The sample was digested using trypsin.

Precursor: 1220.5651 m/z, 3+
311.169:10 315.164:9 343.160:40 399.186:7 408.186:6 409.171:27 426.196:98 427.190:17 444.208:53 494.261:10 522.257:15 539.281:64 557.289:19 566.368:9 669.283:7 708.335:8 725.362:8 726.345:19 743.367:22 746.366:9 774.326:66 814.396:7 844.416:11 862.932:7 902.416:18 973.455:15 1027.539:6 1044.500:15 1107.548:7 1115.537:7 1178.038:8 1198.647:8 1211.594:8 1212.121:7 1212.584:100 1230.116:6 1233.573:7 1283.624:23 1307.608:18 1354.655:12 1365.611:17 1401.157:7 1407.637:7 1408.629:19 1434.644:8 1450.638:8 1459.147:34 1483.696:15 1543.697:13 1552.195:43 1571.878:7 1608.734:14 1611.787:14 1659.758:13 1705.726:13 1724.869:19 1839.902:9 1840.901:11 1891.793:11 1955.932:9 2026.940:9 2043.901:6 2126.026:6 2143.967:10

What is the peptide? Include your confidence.
DNLTLWTSDMQDDVADDIKEAAPAAAKPADEQQS [very high]

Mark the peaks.
int. AAPA 311.17, a3 315.16, b3 343.16, b4-H2O 426.20, b4 444.21, b5-H2O 539.28, b5 557.29, int. PADEQQ 669.28, b6-H2O 725.36, b6-NH3 726.35, b6 743.37, y7 774.33, b7 844.42, y17^2 862.93, y8 902.42, y9 973.46, y10 1044.50, y11 1115.54, y23^2 1178.04, y12 1212.58, y24-NH3^2 1233.57, y13 1283.62, y25^2 1307.61, y14 1354.66, y27^2 1408.63, b27-H2O^2 1434.64, y28-NH3^2 1450.64, y28^2 1459.15, y15 1483.70, y29-NH3^2 1543.70, y29^2 1552.20, y30^2 1608.73, y16 1611.79, b15 1705.73, y17 1724.87, y18 1839.90, y18 13C 1840.90

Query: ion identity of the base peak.
m/z 1212.584 is y12: the last 12 residues (PAAAKPADEQQS), charge 1+.

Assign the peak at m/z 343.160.
The identity of the m/z 343.160 peak is b3: the first 3 residues (DNL), charge 1+.